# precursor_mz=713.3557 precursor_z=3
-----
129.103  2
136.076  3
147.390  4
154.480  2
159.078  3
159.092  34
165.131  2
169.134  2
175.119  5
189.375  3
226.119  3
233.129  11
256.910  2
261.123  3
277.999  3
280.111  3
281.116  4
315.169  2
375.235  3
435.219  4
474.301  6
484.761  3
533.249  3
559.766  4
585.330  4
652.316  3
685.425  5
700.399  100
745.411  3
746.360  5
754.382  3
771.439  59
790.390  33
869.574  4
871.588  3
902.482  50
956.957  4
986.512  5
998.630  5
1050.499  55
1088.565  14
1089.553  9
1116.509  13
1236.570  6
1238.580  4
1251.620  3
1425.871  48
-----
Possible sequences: {"RQTM[Oxidation]VGTPYWMAPEVVTR": 0.99}
Mods: oxidation on M4
Calculated monoisotopic mass: 2137.0449 Da
Explained intensity: 73%
Cleavages seen: 10 of 17
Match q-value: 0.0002
Precursor neutral mass: 2137.045 Da
Order not shown by the fragments: R1-M4, V5-T7, P13-E14, V16-T17
Matched peaks:
y1: 175.119
y3: 375.235
y4: 474.301
y6: 700.399
y7: 771.439
y8: 902.482
y9: 1088.565
y10: 1251.620
b4: 533.249
b7: 790.390
b9: 1050.499
b10: 1236.570
y5-H2O: 585.330
b8-H2O++: 435.219
b9-CH4SO: 986.512
GT internal: 159.078
PY-CO internal: 233.129
PY internal: 261.123
Imm-Y: 136.076
Imm-W: 159.092

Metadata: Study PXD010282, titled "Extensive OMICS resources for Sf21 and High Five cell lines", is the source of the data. The study's record names Spodoptera frugiperda and Trichoplusia ni. Sample conditions: strain: High Five; material: cells; extract: tryptic peptides, high pH reversed-phase prefractionated; method: MaxQuant Andromeda peak list, HCD FTMS. Proteins were subjected to digestion with trypsin. The software merged each recognised isotope cluster into one peak at charge 1.